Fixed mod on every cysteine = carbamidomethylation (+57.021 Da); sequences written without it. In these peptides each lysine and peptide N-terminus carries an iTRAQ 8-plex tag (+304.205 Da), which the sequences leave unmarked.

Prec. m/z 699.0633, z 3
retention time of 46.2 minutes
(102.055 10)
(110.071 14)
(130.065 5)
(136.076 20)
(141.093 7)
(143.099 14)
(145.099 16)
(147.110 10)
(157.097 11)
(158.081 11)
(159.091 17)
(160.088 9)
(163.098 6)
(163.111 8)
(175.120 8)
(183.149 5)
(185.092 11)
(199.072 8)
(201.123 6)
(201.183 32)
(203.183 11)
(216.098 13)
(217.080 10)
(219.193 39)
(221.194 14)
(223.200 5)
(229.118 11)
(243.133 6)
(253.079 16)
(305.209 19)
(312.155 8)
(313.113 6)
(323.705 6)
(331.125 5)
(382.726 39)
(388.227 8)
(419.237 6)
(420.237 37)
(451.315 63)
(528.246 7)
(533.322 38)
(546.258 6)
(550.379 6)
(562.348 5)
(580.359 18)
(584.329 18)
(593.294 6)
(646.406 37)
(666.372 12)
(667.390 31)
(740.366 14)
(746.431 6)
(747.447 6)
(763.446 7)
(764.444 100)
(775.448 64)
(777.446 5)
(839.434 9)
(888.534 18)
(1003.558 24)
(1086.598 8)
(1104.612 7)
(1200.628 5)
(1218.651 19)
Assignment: DILELDTNLPSEK (0.99)
Mods: only the fixed ones | Monoisotopic mass: 2094.1670 Da | Precursor error: +0.5 ppm | Share of listed intensity explained: 60% | Cleavages seen: 12 of 12 | Taxon: Penaeus vannamei | Measured neutral mass: 2094.168 Da
Peak assignments:
(102.055 10) "imm E"
(110.071 14) "n/a"
(130.065 5) "n/a"
(136.076 20) "n/a"
(141.093 7) "n/a"
(143.099 14) "n/a"
(145.099 16) "n/a"
(147.110 10) "n/a"
(157.097 11) "int. PS-CO"
(158.081 11) "n/a"
(159.091 17) "n/a"
(160.088 9) "n/a"
(163.098 6) "n/a"
(163.111 8) "n/a"
(175.120 8) "n/a"
(183.149 5) "n/a"
(185.092 11) "int. PS"
(199.072 8) "int. DT-H2O"
(201.123 6) "int. LD-CO"
(201.183 32) "n/a"
(203.183 11) "n/a"
(216.098 13) "int. TN"
(217.080 10) "int. DT"
(219.193 39) "n/a"
(221.194 14) "n/a"
(223.200 5) "n/a"
(229.118 11) "int. LD"
(243.133 6) "int. LE"
(253.079 16) "n/a"
(305.209 19) "n/a"
(312.155 8) "n/a"
(313.113 6) "int. DTN-H2O"
(323.705 6) "n/a"
(331.125 5) "int. DTN"
(382.726 39) "y4^2"
(388.227 8) "n/a"
(419.237 6) "n/a"
(420.237 37) "b1"
(451.315 63) "y1"
(528.246 7) "n/a"
(533.322 38) "b2"
(546.258 6) "n/a"
(550.379 6) "n/a"
(562.348 5) "y2-H2O"
(580.359 18) "y2"
(584.329 18) "n/a"
(593.294 6) "n/a"
(646.406 37) "b3"
(666.372 12) "n/a"
(667.390 31) "y3"
(740.366 14) "n/a"
(746.431 6) "y4-H2O"
(747.447 6) "n/a"
(763.446 7) "n/a"
(764.444 100) "y4"
(775.448 64) "b4"
(777.446 5) "n/a"
(839.434 9) "n/a"
(888.534 18) "b5"
(1003.558 24) "b6"
(1086.598 8) "b7-H2O"
(1104.612 7) "b7"
(1200.628 5) "b8-H2O"
(1218.651 19) "b8"

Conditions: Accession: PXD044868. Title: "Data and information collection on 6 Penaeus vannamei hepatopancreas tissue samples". Sampled organism(s): Penaeus vannamei. Experimental condition: material: hepatopancreas; treatment: white spot syndrome virus infection; time: 12 h post infection. enzyme=trypsin. MS used: Q Exactive HF.